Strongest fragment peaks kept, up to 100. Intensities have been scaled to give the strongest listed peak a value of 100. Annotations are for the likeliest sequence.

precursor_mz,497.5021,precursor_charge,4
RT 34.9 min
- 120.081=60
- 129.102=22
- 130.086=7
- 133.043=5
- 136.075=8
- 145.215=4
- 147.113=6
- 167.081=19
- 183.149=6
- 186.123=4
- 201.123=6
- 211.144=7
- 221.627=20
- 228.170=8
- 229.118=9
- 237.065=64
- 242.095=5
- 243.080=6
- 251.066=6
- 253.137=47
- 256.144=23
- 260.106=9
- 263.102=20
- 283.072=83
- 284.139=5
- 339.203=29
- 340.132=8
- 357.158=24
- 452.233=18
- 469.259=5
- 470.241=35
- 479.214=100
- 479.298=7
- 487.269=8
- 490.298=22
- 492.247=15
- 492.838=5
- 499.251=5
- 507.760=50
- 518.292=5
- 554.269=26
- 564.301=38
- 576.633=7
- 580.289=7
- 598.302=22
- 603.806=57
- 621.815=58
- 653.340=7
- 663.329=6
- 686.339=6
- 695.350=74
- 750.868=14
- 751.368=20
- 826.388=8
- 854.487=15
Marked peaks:
147.113 → y1
490.298 → y5
854.487 → y8
507.760 → y9²⁺
564.301 → y10²⁺
621.815 → y11²⁺
695.350 → y12²⁺
576.633 → y15³⁺
260.106 → b2
357.158 → b3
470.241 → b4
598.302 → b5
129.102 → y1-H2O
130.086 → y1-NH3
499.251 → y9-NH3²⁺
686.339 → y12-H2O²⁺
750.868 → y13-NH3²⁺
242.095 → b2-H2O
243.080 → b2-NH3
340.132 → b3-NH3
452.233 → b4-H2O
580.289 → b5-H2O
183.149 → internal PL-CO
186.123 → internal GK
201.123 → internal DL-CO
211.144 → internal PL
229.118 → internal DL
263.102 → internal FD
339.203 → internal PLQ
120.081 → imm. F
133.043 → imm. C(cam)
751.368 → y13-NH3²⁺+i
Match: QMPLQFDLC[Carbamidomethyl]NHIASGKK (99%)
Modified residues: carbamidomethylation on C9
Calculated mass: 1985.9815 Da
Taxon: Homo sapiens
Residues the ladder does not order: Q1-M2, N10-I12, A13-K16

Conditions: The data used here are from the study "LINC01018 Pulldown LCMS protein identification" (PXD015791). Sample: Homo sapiens. The study asks which proteins bind the human liver-enriched lncRNA LINC01018, which regulates fatty acid oxidation genes in humanized mouse livers. Biotin-labelled LINC01018 was used to pull down proteins from humanized mouse liver lysate, compared with a no-RNA bead control; one run per condition. Conditions of this sample: strain: humanized TK-NOG mouse; material: liver tissue lysate; treatment: LINC01018 RNA pull-down; extract: biotin-RNA pull-down eluate. Digestion: trypsin. MS2 spectra: HCD, acquired on Orbitrap Fusion Lumos.